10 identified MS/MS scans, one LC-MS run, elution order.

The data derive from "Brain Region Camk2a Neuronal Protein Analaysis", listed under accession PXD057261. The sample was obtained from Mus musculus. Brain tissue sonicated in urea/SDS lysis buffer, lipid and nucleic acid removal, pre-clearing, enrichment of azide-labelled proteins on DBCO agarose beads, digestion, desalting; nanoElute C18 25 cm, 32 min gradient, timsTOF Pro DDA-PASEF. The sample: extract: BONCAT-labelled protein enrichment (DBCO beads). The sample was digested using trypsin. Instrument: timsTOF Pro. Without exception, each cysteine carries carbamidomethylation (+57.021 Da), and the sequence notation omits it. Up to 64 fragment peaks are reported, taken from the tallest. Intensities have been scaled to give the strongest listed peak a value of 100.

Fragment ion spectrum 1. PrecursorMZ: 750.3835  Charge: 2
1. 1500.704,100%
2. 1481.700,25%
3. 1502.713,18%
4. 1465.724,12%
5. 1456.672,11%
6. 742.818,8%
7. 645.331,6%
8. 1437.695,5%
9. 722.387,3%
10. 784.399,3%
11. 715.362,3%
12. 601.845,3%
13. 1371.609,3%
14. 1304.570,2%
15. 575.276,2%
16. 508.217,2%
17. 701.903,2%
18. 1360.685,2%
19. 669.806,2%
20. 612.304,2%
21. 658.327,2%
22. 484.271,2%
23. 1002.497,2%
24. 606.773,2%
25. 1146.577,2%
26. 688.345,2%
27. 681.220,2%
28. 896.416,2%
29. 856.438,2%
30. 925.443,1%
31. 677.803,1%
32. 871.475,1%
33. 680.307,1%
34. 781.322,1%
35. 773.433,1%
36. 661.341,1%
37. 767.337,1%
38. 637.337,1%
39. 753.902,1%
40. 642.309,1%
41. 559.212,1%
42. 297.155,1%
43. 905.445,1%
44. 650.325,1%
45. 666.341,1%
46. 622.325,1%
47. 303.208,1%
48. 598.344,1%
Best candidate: APQGTQGSKPAQSSR, 90%
Chemical formula: C60H102N22O23
Mass error: +2.4 ppm
Matched intensity: 4%
Protein's organism: Mus musculus
Residues the ladder does not order: A1-P2, T5-S8, P10-R15
Assigned peaks:
1. 1500.704,100% unknown
2. 1481.700,25% unknown
3. 1502.713,18% unknown
4. 1465.724,12% unknown
5. 1456.672,11% unknown
6. 742.818,8% unknown
7. 645.331,6% y6
8. 1437.695,5% unknown
9. 722.387,3% unknown
10. 784.399,3% unknown
11. 715.362,3% unknown
12. 601.845,3% unknown
13. 1371.609,3% unknown
14. 1304.570,2% unknown
15. 575.276,2% unknown
16. 508.217,2% unknown
17. 701.903,2% unknown
18. 1360.685,2% unknown
19. 669.806,2% unknown
20. 612.304,2% unknown
21. 658.327,2% unknown
22. 484.271,2% unknown
23. 1002.497,2% unknown
24. 606.773,2% unknown
25. 1146.577,2% y11
26. 688.345,2% unknown
27. 681.220,2% unknown
28. 896.416,2% unknown
29. 856.438,2% unknown
30. 925.443,1% unknown
31. 677.803,1% unknown
32. 871.475,1% unknown
33. 680.307,1% unknown
34. 781.322,1% unknown
35. 773.433,1% y7
36. 661.341,1% unknown
37. 767.337,1% unknown
38. 637.337,1% unknown
39. 753.902,1% unknown
40. 642.309,1% unknown
41. 559.212,1% unknown
42. 297.155,1% b3
43. 905.445,1% unknown
44. 650.325,1% unknown
45. 666.341,1% y13^2+
46. 622.325,1% unknown
47. 303.208,1% unknown
48. 598.344,1% unknown

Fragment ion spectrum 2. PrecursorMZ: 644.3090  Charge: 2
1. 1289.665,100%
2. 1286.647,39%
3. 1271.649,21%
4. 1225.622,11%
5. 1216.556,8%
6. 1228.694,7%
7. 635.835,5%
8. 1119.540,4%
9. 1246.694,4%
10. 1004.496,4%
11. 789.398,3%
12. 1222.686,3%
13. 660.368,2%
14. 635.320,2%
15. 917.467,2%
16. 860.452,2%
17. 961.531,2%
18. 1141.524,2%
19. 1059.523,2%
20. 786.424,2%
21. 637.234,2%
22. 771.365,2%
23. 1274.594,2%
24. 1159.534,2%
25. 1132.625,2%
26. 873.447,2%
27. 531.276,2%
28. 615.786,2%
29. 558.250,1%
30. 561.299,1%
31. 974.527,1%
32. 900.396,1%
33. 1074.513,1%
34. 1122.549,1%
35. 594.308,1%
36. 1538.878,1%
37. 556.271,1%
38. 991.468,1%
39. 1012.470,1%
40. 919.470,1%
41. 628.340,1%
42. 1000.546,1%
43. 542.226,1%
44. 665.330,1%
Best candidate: APDSGAEVEREK, 90%
Chemical formula: C52H86N16O22
Mass error: -5.3 ppm
Matched intensity: 9%
Protein's organism: Mus musculus
Residues the ladder does not order: A1-P2, E9-R10
Assigned peaks:
1. 1289.665,100% unknown
2. 1286.647,39% unknown
3. 1271.649,21% unknown
4. 1225.622,11% unknown
5. 1216.556,8% unknown
6. 1228.694,7% unknown
7. 635.835,5% unknown
8. 1119.540,4% y10
9. 1246.694,4% unknown
10. 1004.496,4% y9
11. 789.398,3% y6
12. 1222.686,3% unknown
13. 660.368,2% y5
14. 635.320,2% unknown
15. 917.467,2% y8
16. 860.452,2% y7
17. 961.531,2% unknown
18. 1141.524,2% b11
19. 1059.523,2% unknown
20. 786.424,2% unknown
21. 637.234,2% unknown
22. 771.365,2% unknown
23. 1274.594,2% unknown
24. 1159.534,2% unknown
25. 1132.625,2% unknown
26. 873.447,2% unknown
27. 531.276,2% unknown
28. 615.786,2% unknown
29. 558.250,1% unknown
30. 561.299,1% y4
31. 974.527,1% unknown
32. 900.396,1% unknown
33. 1074.513,1% unknown
34. 1122.549,1% unknown
35. 594.308,1% unknown
36. 1538.878,1% unknown
37. 556.271,1% unknown
38. 991.468,1% unknown
39. 1012.470,1% b10
40. 919.470,1% unknown
41. 628.340,1% unknown
42. 1000.546,1% unknown
43. 542.226,1% unknown
44. 665.330,1% unknown

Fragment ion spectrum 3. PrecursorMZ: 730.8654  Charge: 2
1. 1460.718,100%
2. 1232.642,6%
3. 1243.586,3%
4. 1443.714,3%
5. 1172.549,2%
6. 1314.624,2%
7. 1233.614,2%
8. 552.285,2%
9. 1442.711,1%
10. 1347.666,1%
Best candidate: LDEELREASEAAK, 90%
Chemical formula: C60H101N17O25
Mass error: +0.5 ppm
Matched intensity: 90%
Protein's organism: Mus musculus
Residues the ladder does not order: L1-E3, E4-E10
Assigned peaks:
1. 1460.718,100% parent
2. 1232.642,6% unknown
3. 1243.586,3% b11
4. 1443.714,3% unknown
5. 1172.549,2% b10
6. 1314.624,2% b12
7. 1233.614,2% unknown
8. 552.285,2% y10^2+
9. 1442.711,1% unknown
10. 1347.666,1% unknown

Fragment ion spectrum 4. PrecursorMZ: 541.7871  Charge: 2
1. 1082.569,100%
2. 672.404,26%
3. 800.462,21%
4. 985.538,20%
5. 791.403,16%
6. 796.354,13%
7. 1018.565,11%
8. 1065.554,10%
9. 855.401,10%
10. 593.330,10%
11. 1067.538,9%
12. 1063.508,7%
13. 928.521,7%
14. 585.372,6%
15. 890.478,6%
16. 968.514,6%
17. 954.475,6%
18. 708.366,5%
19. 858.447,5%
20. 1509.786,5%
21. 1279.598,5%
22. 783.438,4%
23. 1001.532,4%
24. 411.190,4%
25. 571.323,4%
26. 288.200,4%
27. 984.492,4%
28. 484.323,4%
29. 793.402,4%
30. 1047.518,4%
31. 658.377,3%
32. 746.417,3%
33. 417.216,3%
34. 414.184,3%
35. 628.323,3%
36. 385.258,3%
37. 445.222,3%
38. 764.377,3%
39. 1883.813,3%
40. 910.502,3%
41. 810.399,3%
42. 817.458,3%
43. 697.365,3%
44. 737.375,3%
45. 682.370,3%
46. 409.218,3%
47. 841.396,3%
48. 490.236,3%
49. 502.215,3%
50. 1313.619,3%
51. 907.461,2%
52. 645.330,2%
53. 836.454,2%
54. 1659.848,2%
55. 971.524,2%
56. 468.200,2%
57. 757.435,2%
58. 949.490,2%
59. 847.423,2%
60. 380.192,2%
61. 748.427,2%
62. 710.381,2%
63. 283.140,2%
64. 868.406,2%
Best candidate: KVM[+15.9949]DLAFSR, 90%
Chemical formula: C47H79N13O14S
Mass error: +0.6 ppm
Matched intensity: 36%
Protein's organism: Mus musculus
Residues the ladder does not order: L5-A6, F7-R9
Assigned peaks:
1. 1082.569,100% parent
2. 672.404,26% unknown
3. 800.462,21% unknown
4. 985.538,20% unknown
5. 791.403,16% y7-64
6. 796.354,13% unknown
7. 1018.565,11% unknown
8. 1065.554,10% unknown
9. 855.401,10% y7
10. 593.330,10% y5
11. 1067.538,9% unknown
12. 1063.508,7% unknown
13. 928.521,7% unknown
14. 585.372,6% unknown
15. 890.478,6% unknown
16. 968.514,6% unknown
17. 954.475,6% y8
18. 708.366,5% y6
19. 858.447,5% unknown
20. 1509.786,5% unknown
21. 1279.598,5% unknown
22. 783.438,4% unknown
23. 1001.532,4% unknown
24. 411.190,4% unknown
25. 571.323,4% unknown
26. 288.200,4% unknown
27. 984.492,4% unknown
28. 484.323,4% unknown
29. 793.402,4% unknown
30. 1047.518,4% unknown
31. 658.377,3% unknown
32. 746.417,3% unknown
33. 417.216,3% unknown
34. 414.184,3% unknown
35. 628.323,3% unknown
36. 385.258,3% unknown
37. 445.222,3% unknown
38. 764.377,3% unknown
39. 1883.813,3% unknown
40. 910.502,3% unknown
41. 810.399,3% unknown
42. 817.458,3% unknown
43. 697.365,3% unknown
44. 737.375,3% unknown
45. 682.370,3% unknown
46. 409.218,3% y3
47. 841.396,3% unknown
48. 490.236,3% b4
49. 502.215,3% unknown
50. 1313.619,3% unknown
51. 907.461,2% unknown
52. 645.330,2% unknown
53. 836.454,2% unknown
54. 1659.848,2% unknown
55. 971.524,2% unknown
56. 468.200,2% unknown
57. 757.435,2% unknown
58. 949.490,2% unknown
59. 847.423,2% unknown
60. 380.192,2% unknown
61. 748.427,2% unknown
62. 710.381,2% unknown
63. 283.140,2% unknown
64. 868.406,2% unknown

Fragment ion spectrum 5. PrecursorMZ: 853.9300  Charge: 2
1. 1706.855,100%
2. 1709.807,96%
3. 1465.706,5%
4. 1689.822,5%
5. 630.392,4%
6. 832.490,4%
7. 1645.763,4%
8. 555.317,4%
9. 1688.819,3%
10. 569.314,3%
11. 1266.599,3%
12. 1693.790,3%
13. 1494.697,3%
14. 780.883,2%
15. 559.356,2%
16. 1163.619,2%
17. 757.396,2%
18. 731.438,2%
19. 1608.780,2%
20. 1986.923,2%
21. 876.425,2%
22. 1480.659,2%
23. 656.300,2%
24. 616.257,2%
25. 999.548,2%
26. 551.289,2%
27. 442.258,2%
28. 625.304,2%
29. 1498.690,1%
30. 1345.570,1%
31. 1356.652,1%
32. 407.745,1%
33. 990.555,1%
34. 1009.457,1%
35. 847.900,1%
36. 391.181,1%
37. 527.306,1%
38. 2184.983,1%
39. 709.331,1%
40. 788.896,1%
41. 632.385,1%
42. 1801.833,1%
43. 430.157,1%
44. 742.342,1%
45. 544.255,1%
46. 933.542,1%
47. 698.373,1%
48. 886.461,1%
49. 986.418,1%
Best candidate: VILDEKEEDEFNVK, 90%
Chemical formula: C75H119N17O28
Mass error: +2.6 ppm
Matched intensity: 37%
Residues the ladder does not order: V1-I2, L3-D4, E5-K6, E7-V13
Assigned peaks:
1. 1706.855,100% parent
2. 1709.807,96% unknown
3. 1465.706,5% unknown
4. 1689.822,5% unknown
5. 630.392,4% unknown
6. 832.490,4% unknown
7. 1645.763,4% unknown
8. 555.317,4% unknown
9. 1688.819,3% unknown
10. 569.314,3% unknown
11. 1266.599,3% y10
12. 1693.790,3% unknown
13. 1494.697,3% y12
14. 780.883,2% b13^2+
15. 559.356,2% unknown
16. 1163.619,2% unknown
17. 757.396,2% unknown
18. 731.438,2% unknown
19. 1608.780,2% unknown
20. 1986.923,2% unknown
21. 876.425,2% unknown
22. 1480.659,2% unknown
23. 656.300,2% unknown
24. 616.257,2% unknown
25. 999.548,2% unknown
26. 551.289,2% unknown
27. 442.258,2% unknown
28. 625.304,2% unknown
29. 1498.690,1% unknown
30. 1345.570,1% unknown
31. 1356.652,1% unknown
32. 407.745,1% unknown
33. 990.555,1% unknown
34. 1009.457,1% y8
35. 847.900,1% unknown
36. 391.181,1% unknown
37. 527.306,1% unknown
38. 2184.983,1% unknown
39. 709.331,1% unknown
40. 788.896,1% unknown
41. 632.385,1% unknown
42. 1801.833,1% unknown
43. 430.157,1% unknown
44. 742.342,1% unknown
45. 544.255,1% unknown
46. 933.542,1% unknown
47. 698.373,1% unknown
48. 886.461,1% unknown
49. 986.418,1% unknown

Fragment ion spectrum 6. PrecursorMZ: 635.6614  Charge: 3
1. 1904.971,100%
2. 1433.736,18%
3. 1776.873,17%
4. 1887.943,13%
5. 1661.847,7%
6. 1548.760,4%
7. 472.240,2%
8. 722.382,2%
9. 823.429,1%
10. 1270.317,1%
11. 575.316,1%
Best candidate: KDLDPEREVTFLEASR, 90%
Chemical formula: C82H133N23O29
Mass error: -0.8 ppm
Matched intensity: 92%
Protein's organism: Mus musculus
Residues the ladder does not order: P5-V9, L12-R16
Assigned peaks:
1. 1904.971,100% parent
2. 1433.736,18% y12
3. 1776.873,17% y15
4. 1887.943,13% unknown
5. 1661.847,7% y14
6. 1548.760,4% y13
7. 472.240,2% b4
8. 722.382,2% y6
9. 823.429,1% y7
10. 1270.317,1% unknown
11. 575.316,1% y5

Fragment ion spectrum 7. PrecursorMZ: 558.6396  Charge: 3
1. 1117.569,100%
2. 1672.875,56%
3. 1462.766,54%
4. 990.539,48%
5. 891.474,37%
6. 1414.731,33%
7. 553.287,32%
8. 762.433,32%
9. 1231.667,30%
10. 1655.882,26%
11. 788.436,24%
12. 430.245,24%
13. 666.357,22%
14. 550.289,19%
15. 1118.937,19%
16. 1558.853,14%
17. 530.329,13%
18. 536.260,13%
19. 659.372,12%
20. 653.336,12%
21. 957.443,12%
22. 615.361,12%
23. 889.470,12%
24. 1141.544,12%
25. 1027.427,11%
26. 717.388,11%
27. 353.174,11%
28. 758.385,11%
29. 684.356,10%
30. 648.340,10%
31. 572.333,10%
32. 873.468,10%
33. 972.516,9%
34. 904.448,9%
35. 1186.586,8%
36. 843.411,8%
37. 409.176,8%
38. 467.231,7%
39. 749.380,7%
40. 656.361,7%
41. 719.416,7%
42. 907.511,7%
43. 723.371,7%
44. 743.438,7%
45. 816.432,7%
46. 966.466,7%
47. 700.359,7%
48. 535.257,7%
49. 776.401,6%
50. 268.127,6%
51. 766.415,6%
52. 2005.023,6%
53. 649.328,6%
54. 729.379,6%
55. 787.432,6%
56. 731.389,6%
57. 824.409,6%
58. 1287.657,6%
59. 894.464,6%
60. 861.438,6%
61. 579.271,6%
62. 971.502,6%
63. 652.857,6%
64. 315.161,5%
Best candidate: QLQNSLVEFGKPWK, 90%
Chemical formula: C78H120N20O21
Mass error: +2.0 ppm
Matched intensity: 26%
Protein's organism: Mus musculus
Residues the ladder does not order: Q1-Q3, N4-L6, G10-K11, P12-K14
Assigned peaks:
1. 1117.569,100% unknown
2. 1672.875,56% unknown
3. 1462.766,54% unknown
4. 990.539,48% y8
5. 891.474,37% y7
6. 1414.731,33% y12-18
7. 553.287,32% unknown
8. 762.433,32% y6
9. 1231.667,30% unknown
10. 1655.882,26% unknown
11. 788.436,24% unknown
12. 430.245,24% y3
13. 666.357,22% b6-18
14. 550.289,19% unknown
15. 1118.937,19% unknown
16. 1558.853,14% unknown
17. 530.329,13% unknown
18. 536.260,13% unknown
19. 659.372,12% unknown
20. 653.336,12% unknown
21. 957.443,12% unknown
22. 615.361,12% y5
23. 889.470,12% unknown
24. 1141.544,12% unknown
25. 1027.427,11% unknown
26. 717.388,11% unknown
27. 353.174,11% unknown
28. 758.385,11% unknown
29. 684.356,10% unknown
30. 648.340,10% unknown
31. 572.333,10% unknown
32. 873.468,10% y7-18
33. 972.516,9% unknown
34. 904.448,9% unknown
35. 1186.586,8% unknown
36. 843.411,8% unknown
37. 409.176,8% unknown
38. 467.231,7% b4-17
39. 749.380,7% unknown
40. 656.361,7% unknown
41. 719.416,7% unknown
42. 907.511,7% unknown
43. 723.371,7% unknown
44. 743.438,7% unknown
45. 816.432,7% unknown
46. 966.466,7% unknown
47. 700.359,7% unknown
48. 535.257,7% unknown
49. 776.401,6% unknown
50. 268.127,6% unknown
51. 766.415,6% b7-17
52. 2005.023,6% unknown
53. 649.328,6% unknown
54. 729.379,6% unknown
55. 787.432,6% unknown
56. 731.389,6% unknown
57. 824.409,6% unknown
58. 1287.657,6% y11-17
59. 894.464,6% b8-18
60. 861.438,6% unknown
61. 579.271,6% unknown
62. 971.502,6% unknown
63. 652.857,6% y11^2+
64. 315.161,5% unknown

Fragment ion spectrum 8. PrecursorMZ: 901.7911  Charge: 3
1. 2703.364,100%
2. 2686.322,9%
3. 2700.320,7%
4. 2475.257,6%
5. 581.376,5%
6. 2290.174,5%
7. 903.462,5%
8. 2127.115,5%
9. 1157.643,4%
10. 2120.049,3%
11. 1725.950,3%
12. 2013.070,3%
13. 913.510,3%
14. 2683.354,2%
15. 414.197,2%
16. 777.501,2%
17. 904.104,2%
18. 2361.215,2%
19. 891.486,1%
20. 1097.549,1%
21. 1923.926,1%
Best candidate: DINAYNGETPTEKLPFPIIDDKGR, 90%
Chemical formula: C120H187N31O40
Mass error: -1.4 ppm
Matched intensity: 77%
Protein's organism: Mus musculus
Residues the ladder does not order: D1-I2, G7-T9, P10-L14, P15-F16, P17-R24
Assigned peaks:
1. 2703.364,100% parent
2. 2686.322,9% unknown
3. 2700.320,7% unknown
4. 2475.257,6% y22
5. 581.376,5% unknown
6. 2290.174,5% y20
7. 903.462,5% unknown
8. 2127.115,5% y19
9. 1157.643,4% y10
10. 2120.049,3% unknown
11. 1725.950,3% y15
12. 2013.070,3% y18
13. 913.510,3% y8
14. 2683.354,2% unknown
15. 414.197,2% b4
16. 777.501,2% unknown
17. 904.104,2% unknown
18. 2361.215,2% y21
19. 891.486,1% unknown
20. 1097.549,1% unknown
21. 1923.926,1% unknown
Another precursor seems to contribute: IAEELPKEPQGIIACCNPVPPLVR (3+), giving y5 581.376, y7 777.501, b17 1923.926, b19 2120.049

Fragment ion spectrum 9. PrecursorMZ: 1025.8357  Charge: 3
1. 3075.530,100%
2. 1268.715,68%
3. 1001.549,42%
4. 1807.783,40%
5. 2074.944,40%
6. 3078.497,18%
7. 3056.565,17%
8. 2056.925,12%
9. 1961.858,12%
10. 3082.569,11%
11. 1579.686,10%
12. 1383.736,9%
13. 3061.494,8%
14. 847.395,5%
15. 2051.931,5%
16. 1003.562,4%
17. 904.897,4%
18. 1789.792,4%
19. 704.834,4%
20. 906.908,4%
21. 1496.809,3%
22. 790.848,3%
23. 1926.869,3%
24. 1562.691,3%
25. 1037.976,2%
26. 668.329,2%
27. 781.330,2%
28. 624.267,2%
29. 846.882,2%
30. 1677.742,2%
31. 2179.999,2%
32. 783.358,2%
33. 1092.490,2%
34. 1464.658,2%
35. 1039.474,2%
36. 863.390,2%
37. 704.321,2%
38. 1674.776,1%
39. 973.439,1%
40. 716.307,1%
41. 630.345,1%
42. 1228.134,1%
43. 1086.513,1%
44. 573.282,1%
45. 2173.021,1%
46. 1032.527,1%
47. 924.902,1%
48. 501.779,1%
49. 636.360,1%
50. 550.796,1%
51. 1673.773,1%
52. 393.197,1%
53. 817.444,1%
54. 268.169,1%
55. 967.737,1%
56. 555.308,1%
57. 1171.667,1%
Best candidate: EDELHPELESLDGDLDPGLPSTEDVILK, 90%
Chemical formula: C133H211N31O52
Mass error: +1.1 ppm
Matched intensity: 54%
Protein's organism: Mus musculus
Residues the ladder does not order: E1-H5, P6-E9, S10-D12, S21-K28
Assigned peaks:
1. 3075.530,100% unknown
2. 1268.715,68% y12
3. 1001.549,42% y9
4. 1807.783,40% b16
5. 2074.944,40% b19
6. 3078.497,18% unknown
7. 3056.565,17% unknown
8. 2056.925,12% b19-18
9. 1961.858,12% b18
10. 3082.569,11% unknown
11. 1579.686,10% b14
12. 1383.736,9% y13
13. 3061.494,8% unknown
14. 847.395,5% unknown
15. 2051.931,5% unknown
16. 1003.562,4% unknown
17. 904.897,4% unknown
18. 1789.792,4% b16-18
19. 704.834,4% unknown
20. 906.908,4% unknown
21. 1496.809,3% y14
22. 790.848,3% unknown
23. 1926.869,3% unknown
24. 1562.691,3% unknown
25. 1037.976,2% b19^2+
26. 668.329,2% unknown
27. 781.330,2% b14-18^2+
28. 624.267,2% b5
29. 846.882,2% b15^2+
30. 1677.742,2% unknown
31. 2179.999,2% unknown
32. 783.358,2% unknown
33. 1092.490,2% b9
34. 1464.658,2% b13
35. 1039.474,2% unknown
36. 863.390,2% unknown
37. 704.321,2% b12^2+
38. 1674.776,1% b15-18
39. 973.439,1% unknown
40. 716.307,1% unknown
41. 630.345,1% unknown
42. 1228.134,1% unknown
43. 1086.513,1% b20^2+
44. 573.282,1% unknown
45. 2173.021,1% unknown
46. 1032.527,1% unknown
47. 924.902,1% unknown
48. 501.779,1% unknown
49. 636.360,1% unknown
50. 550.796,1% unknown
51. 1673.773,1% unknown
52. 393.197,1% unknown
53. 817.444,1% unknown
54. 268.169,1% unknown
55. 967.737,1% unknown
56. 555.308,1% unknown
57. 1171.667,1% y11

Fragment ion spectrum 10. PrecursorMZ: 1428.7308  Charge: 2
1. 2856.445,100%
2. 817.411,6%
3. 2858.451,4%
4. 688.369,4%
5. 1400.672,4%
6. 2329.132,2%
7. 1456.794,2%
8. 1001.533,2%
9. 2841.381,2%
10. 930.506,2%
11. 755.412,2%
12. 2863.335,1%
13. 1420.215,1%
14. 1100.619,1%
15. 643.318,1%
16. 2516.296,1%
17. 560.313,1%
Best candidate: LDLWNLNSDTEVPTASVAIEGASALNR, 90%
Chemical formula: C123H198N34O44
Mass error: +5.9 ppm
Matched intensity: 93%
Protein's organism: Mus musculus
Residues the ladder does not order: L1-W4, N5-L6, N7-V12, P13-S16, G21-A22, S23-R27
Assigned peaks:
1. 2856.445,100% parent
2. 817.411,6% y8
3. 2858.451,4% unknown
4. 688.369,4% y7
5. 1400.672,4% b12
6. 2329.132,2% y23
7. 1456.794,2% y15
8. 1001.533,2% y10
9. 2841.381,2% unknown
10. 930.506,2% y9
11. 755.412,2% b6
12. 2863.335,1% unknown
13. 1420.215,1% parent-17^2+
14. 1100.619,1% y11
15. 643.318,1% unknown
16. 2516.296,1% unknown
17. 560.313,1% y5